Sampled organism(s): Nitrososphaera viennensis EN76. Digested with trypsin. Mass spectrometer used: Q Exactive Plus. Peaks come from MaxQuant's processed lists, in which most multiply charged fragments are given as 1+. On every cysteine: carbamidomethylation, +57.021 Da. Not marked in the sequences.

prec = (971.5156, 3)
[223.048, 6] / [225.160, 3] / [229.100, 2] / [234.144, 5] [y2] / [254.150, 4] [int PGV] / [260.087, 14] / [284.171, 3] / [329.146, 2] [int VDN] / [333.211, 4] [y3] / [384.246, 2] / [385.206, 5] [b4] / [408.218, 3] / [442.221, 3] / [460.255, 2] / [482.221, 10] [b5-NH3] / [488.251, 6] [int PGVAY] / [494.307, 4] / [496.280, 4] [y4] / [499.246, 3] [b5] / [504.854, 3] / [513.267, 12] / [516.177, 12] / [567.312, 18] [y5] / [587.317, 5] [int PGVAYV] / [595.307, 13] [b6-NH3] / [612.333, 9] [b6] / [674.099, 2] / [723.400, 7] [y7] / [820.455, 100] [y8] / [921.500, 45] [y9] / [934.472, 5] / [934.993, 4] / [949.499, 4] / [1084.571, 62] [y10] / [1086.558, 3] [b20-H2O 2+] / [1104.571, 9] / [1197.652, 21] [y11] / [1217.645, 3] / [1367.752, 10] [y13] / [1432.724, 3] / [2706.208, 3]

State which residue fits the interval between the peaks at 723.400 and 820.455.
The step is 97.055; proline (P) has residue mass 97.053 and matches it.

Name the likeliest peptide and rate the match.
VAVDNIFEEEKGTLGLIYTPGVAYVSK (confident, 99%)